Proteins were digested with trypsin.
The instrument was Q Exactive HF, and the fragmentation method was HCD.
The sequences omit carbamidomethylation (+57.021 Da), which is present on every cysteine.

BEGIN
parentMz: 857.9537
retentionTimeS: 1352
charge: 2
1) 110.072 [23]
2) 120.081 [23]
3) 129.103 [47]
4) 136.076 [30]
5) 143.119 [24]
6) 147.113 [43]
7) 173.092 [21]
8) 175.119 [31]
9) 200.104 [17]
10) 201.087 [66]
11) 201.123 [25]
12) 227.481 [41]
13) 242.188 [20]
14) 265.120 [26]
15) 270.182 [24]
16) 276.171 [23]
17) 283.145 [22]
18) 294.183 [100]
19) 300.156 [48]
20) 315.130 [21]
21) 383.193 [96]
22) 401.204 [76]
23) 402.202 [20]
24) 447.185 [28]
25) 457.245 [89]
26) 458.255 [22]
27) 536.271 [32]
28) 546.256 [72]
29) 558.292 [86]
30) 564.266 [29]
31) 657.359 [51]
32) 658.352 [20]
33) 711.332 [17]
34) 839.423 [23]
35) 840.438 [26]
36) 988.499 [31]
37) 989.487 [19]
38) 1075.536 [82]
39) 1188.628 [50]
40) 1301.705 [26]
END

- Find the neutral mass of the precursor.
  In daltons, 1713.893, from (m/z − 1.00728) × 2.

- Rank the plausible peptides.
  QADVLLSGGVIEQETR, 0.99

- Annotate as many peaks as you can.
  y1 175.119 | b2 200.104 | internal-GVI 270.182 | y2 276.171 | b3 315.130 | y8-H2O^2 457.245 | y9 988.499 | y10 1075.536 | y11 1188.628 | y12 1301.705

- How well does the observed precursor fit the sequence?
  Referenced to the computed m/z of 857.9521, the error is +1.8 ppm.

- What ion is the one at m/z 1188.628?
  mz=1188.628; ion=y11; description=the last 11 residues (LSGGVIEQETR), charge 1+